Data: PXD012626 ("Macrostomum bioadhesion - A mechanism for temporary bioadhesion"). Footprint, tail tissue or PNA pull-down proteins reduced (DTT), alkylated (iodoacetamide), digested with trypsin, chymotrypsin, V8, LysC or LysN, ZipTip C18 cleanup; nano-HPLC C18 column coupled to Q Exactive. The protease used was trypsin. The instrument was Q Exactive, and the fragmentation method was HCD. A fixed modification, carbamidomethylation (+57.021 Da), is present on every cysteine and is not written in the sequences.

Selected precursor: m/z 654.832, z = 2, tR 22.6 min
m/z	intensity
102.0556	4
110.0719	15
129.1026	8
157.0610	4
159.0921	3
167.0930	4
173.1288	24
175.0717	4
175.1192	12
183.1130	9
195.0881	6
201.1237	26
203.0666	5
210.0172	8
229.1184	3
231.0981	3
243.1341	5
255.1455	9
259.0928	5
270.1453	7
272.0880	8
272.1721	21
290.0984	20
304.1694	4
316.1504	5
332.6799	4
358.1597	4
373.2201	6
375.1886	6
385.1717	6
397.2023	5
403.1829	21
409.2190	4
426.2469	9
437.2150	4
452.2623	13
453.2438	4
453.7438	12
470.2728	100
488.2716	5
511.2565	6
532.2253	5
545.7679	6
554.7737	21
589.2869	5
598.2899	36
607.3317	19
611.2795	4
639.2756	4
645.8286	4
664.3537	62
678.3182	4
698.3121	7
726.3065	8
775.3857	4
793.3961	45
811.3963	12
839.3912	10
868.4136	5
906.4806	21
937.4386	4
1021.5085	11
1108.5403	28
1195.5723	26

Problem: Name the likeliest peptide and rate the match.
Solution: ISSDLEGHPTPR [secure, 99%]

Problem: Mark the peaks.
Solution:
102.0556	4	immonium E
110.0719	15	immonium H
129.1026	8	?
157.0610	4	SS-H2O internal
159.0921	3	?
167.0930	4	GH-CO internal
173.1288	24	a2
175.0717	4	SS internal
175.1192	12	y1
183.1130	9	b2-H2O
195.0881	6	GH internal
201.1237	26	b2
203.0666	5	SD internal
210.0172	8	?
229.1184	3	DL internal
231.0981	3	?
243.1341	5	LE internal
255.1455	9	y2-NH3
259.0928	5	?
270.1453	7	b3-H2O
272.0880	8	SSD-H2O internal
272.1721	21	y2
290.0984	20	SSD internal
304.1694	4	?
316.1504	5	SDL internal
332.6799	4	y6++
358.1597	4	DLE internal
373.2201	6	y3
375.1886	6	a4
385.1717	6	b4-H2O
397.2023	5	y7++
403.1829	21	b4
409.2190	4	?
426.2469	9	?
437.2150	4	LEGH internal
452.2623	13	y4-H2O
453.2438	4	y4-NH3
453.7438	12	y8++
470.2728	100	y4
488.2716	5	?
511.2565	6	y9++
532.2253	5	?
545.7679	6	y10-H2O++
554.7737	21	y10++
589.2869	5	y11-H2O++
598.2899	36	y11++
607.3317	19	y5
611.2795	4	?
639.2756	4	?
645.8286	4	p-H2O++
664.3537	62	y6
678.3182	4	?
698.3121	7	?
726.3065	8	?
775.3857	4	y7-H2O
793.3961	45	y7
811.3963	12	a8
839.3912	10	b8
868.4136	5	?
906.4806	21	y8
937.4386	4	?
1021.5085	11	y9
1108.5403	28	y10
1195.5723	26	y11

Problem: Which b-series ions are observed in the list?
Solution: b2, b4 and b8.

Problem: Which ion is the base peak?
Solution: mz=470.2728; ion=y4; description=the last 4 residues (PTPR), charge 1+

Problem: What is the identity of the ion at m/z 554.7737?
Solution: m/z 554.7737 represents y10++, namely the last 10 residues (SDLEGHPTPR), charge 2+.